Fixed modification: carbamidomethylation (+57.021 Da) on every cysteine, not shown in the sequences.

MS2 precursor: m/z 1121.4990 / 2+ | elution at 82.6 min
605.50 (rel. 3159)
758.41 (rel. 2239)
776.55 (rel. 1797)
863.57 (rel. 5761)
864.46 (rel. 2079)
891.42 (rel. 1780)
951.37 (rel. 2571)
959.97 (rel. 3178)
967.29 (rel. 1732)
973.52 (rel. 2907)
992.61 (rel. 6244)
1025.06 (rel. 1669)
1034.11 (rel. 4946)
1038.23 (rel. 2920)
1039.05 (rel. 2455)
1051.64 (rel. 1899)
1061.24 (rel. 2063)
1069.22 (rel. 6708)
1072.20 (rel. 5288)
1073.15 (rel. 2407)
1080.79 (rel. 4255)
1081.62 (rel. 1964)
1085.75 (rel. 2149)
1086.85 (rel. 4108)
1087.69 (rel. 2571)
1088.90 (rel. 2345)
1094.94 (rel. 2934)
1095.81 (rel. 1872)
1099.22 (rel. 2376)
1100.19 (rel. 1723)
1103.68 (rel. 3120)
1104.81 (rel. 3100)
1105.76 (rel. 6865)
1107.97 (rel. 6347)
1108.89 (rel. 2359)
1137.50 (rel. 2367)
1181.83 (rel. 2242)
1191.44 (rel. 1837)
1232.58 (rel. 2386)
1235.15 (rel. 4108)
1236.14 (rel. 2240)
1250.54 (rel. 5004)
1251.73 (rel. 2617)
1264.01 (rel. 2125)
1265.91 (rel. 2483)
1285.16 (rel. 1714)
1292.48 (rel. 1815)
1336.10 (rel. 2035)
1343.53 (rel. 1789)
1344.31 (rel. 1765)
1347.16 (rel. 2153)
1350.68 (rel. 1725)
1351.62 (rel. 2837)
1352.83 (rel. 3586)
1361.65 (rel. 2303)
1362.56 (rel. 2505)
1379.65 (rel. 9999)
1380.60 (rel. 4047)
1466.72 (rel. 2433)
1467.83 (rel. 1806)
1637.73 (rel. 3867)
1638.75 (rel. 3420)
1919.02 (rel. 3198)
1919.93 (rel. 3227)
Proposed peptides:
  TTTSEELEDMLESGNPAIFAS [0.90]
Modified residues: none
Calculated monoisotopic mass: 2240.9995 Da
Precursor mass error: -7.1 ppm
Explained intensity: 39%
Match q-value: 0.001
Precursor neutral mass: 2240.983 Da
Residues the ladder does not order: T1-E8, D9-M10, G14-N15, P16-I18, F19-S21
Annotation:
- 605.50: y6
- 776.55: y8
- 863.57: y9
- 864.46: y9 iso1
- 891.42: b8
- 992.61: y10
- 1105.76: y11
- 1137.50: b10
- 1232.58: b11-H2O
- 1250.54: b11
- 1251.73: b11 iso1
- 1351.62: y13
- 1361.65: b12-H2O
- 1379.65: b12
- 1380.60: b12 iso1
- 1466.72: b13
- 1467.83: b13 iso1
- 1637.73: b15
- 1638.75: b15 iso1
- 1919.02: b18
- 1919.93: b18 iso1

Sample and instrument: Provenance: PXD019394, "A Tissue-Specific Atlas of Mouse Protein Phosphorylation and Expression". Organism: Mus musculus. Conditions of this sample: run type: fraction series; material: brain; extract: whole proteome, in-gel tryptic digest; fraction: 4. enzyme=trypsin. For these measurements the instrument was LTQ Orbitrap and fragmentation was done by CID. Fragments were measured at unit resolution, so match them within 0.5 m/z.